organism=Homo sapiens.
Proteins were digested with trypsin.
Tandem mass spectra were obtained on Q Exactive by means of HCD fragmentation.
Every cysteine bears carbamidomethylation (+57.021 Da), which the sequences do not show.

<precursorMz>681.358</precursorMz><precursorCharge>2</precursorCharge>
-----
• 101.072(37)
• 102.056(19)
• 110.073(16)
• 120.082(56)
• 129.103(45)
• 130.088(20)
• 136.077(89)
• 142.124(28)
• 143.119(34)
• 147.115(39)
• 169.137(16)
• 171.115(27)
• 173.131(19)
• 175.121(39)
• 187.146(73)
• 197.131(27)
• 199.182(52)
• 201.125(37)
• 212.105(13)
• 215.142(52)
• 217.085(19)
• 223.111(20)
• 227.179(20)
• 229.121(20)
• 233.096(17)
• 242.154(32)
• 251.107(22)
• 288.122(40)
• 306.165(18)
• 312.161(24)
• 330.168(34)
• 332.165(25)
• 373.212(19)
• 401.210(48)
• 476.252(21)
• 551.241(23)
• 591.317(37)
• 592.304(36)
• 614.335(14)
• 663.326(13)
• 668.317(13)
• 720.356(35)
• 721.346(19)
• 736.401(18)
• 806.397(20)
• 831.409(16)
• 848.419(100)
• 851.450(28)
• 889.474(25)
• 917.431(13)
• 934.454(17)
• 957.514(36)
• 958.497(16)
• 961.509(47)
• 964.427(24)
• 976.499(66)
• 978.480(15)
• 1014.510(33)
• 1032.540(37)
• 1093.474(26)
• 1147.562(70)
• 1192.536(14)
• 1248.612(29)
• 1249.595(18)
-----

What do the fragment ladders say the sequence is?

The precursor ion (m/z 681.358, charge 2+) has a neutral mass of 1360.701 Da.

y ladder (C-terminus first), start = water + proton (19.018):
y1 175.121: +156.103 = R
y2 306.165: +131.044 = M
y4 591.317: +285.152 = a gap (could be E + R, or V + W, in either order)
y5 720.356: +129.039 = E
y6 848.419: +128.063 = Q
y7 961.509: +113.090 = L/I
y8 1032.540: +71.031 = A
y9 1147.562: +115.022 = D
y10 1248.612: +101.050 = T
From: last y ion; to: whole peptide (MH+); difference: 113.10 = L/I

Here is the b series, read from the N-terminus and starting from a proton (1.007):
b2 215.142: +214.135 = a gap (could be L/I + T, in either order)
b3 330.168: +115.026 = D
b4 401.210: +71.042 = A

What the steps support is LTDALQE<gap 285.152>MR; they leave the rest open. Any L could be I.

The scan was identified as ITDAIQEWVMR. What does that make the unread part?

Gap 285.152 -> WV (285.148)
Calculated mass 1360.681 Da; observed 1360.701 Da.

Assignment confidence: 0.99
Matched peaks: 101.07 (imm. Q), 102.06 (imm. E), 175.12 (y1), 187.15 (a2), 197.13 (b2-18), 215.14 (b2), 288.12 (internal TDA), 306.17 (y2), 312.16 (b3-18), 330.17 (b3), 373.21 (a4), 401.21 (b4), 591.32 (y4), 720.36 (y5), 848.42 (y6), 961.51 (y7), 1014.51 (y8-18), 1032.54 (y8), 1147.56 (y9), 1248.61 (y10)